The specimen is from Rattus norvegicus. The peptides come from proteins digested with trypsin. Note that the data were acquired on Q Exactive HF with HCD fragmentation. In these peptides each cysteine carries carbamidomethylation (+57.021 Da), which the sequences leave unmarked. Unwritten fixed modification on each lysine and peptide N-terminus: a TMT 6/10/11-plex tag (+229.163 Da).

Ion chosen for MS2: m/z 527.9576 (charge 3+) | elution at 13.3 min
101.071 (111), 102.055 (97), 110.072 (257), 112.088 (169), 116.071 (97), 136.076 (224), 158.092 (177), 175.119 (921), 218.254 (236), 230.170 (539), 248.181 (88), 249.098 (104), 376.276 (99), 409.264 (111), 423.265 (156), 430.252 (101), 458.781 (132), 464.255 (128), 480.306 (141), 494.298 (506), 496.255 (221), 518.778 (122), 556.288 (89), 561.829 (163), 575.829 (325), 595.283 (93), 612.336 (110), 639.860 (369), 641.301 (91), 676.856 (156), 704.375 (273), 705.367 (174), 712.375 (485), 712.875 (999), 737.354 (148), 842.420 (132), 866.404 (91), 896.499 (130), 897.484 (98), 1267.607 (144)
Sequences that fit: {"EKEAAYQER": 0.90}
Modified residues: only the fixed ones
Molecular formula: C63[13C]8H114N16[15N]2O22
Calculated mass: 1580.8564 Da
Share of listed intensity explained: 50%
Cleavages seen: 8 of 8
Neutral mass: 1580.851 Da
Order not shown by the fragments: none
Fragment annotation:
mz,ion
175.12,y1
595.28,y4
737.35,y6
866.40,y7
612.34,y8++
423.27,b3++
458.78,b4++
494.30,b5++
575.83,b6++
639.86,b7++
704.38,b8++
158.09,y1-NH3
101.07,imm. Q
102.06,imm. E
112.09,imm. R-NH3
136.08,imm. Y
230.17,tag ion